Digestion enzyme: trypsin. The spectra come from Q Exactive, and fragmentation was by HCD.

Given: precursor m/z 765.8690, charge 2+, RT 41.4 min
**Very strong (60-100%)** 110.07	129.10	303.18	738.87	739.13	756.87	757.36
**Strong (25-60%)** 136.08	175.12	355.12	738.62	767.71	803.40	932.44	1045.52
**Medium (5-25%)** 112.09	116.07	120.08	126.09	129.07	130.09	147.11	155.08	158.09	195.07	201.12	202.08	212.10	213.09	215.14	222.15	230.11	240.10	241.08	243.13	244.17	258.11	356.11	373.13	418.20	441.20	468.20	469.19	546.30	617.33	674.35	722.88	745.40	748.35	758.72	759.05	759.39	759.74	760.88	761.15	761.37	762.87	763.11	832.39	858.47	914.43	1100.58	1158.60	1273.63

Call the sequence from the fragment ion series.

Precursor (2+) at m/z 765.8690: neutral mass 1529.723 Da.

y ladder, read from the C-terminal end, beginning with water plus a proton (19.018):
y1 175.12: +156.10 = R
y(n) 303.18: +128.06 = a gap that could be Q, or A + G
y(n) 418.20: +115.02 = D
y(n) 546.30: +128.10 = K
y(n) 674.35: +128.05 = Q
y(n) 803.40: +129.05 = E
y(n) 932.44: +129.04 = E
y(n) 1045.52: +113.08 = L/I
y(n) 1158.60: +113.08 = L/I
y(n) 1273.63: +115.03 = D
From the final y ion to the whole peptide (MH+): 257.10 = a gap that could be A + W, or C(+57.02) + P, or E + Q

b fragments, read from the N-terminus, starting with one proton (1.007):
b2 258.11: +257.10 = a gap that could be A + W, or C(+57.02) + P, or E + Q
b3 373.13: +115.02 = D

Together the steps give [gap 257.10]DLLEEQKD[gap 128.06]R, with each open stretch written as its mass. Any L could be I.

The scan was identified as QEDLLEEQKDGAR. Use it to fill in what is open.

QE weighs 257.101, for the gap of 257.10.
GA weighs 128.059, for the gap of 128.06.
Calculated mass 1529.732 Da; observed 1529.723 Da.

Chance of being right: 99%
Matched peaks:
ion	m/z
precursor-NH3^2+	757.36
y3	303.18
precursor-H2O^2+	756.87
y1	175.12
y8	932.44
y9	1045.52
b3-H2O	355.12
y7	803.40
b2-NH3	241.08
y6	674.35
b3-NH3	356.11
b3	373.13
y5	546.30
GA internal	129.07
y11	1273.63
b2	258.11
a2	230.11
y1-NH3	158.09
b2-H2O	240.10
b4-NH3	469.19
LE-CO internal	215.14
y4	418.20
y10	1158.60
b4-H2O	468.20
imm(R-NH3)	112.09
LE internal	243.13
y8-H2O	914.43